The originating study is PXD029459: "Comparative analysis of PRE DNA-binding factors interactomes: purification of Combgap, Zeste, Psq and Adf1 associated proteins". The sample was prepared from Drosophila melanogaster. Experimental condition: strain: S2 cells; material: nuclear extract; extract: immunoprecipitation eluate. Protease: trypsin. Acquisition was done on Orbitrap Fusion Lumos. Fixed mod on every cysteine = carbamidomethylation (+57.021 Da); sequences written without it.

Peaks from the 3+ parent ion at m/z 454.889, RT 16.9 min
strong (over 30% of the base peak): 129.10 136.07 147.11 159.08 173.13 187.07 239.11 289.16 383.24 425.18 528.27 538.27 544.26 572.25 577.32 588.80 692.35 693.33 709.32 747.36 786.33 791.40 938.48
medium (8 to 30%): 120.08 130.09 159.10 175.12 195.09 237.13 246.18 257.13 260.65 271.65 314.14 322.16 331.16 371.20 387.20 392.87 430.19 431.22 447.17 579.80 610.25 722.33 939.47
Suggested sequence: DATHFVDGHHVK
Chance of being right: 99%
Modifications: none; Calculated mass: 1361.6476 Da; Share of listed intensity explained: 59%; Bonds covered: 10 of 11; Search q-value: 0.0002; Species: Drosophila melanogaster; Observed mass: 1361.645 Da; Stretches of unproven order: D1-A2
Ions assigned:
147.11,y1+
246.18,y2+
383.24,y3+
260.65,y4++
577.32,y5+
289.16,y5++
692.35,y6+
791.40,y7+
938.48,y8+
538.27,y9++
588.80,y10++
392.87,y10+++
187.07,b2+
425.18,b4+
572.25,b5+
786.33,b7+
129.10,y1-H2O+
130.09,y1-NH3+
579.80,y10-H2O++
159.08,a2+
195.09,int(GH)
237.13,int(HV)
239.11,int(TH)
120.08,Imm-F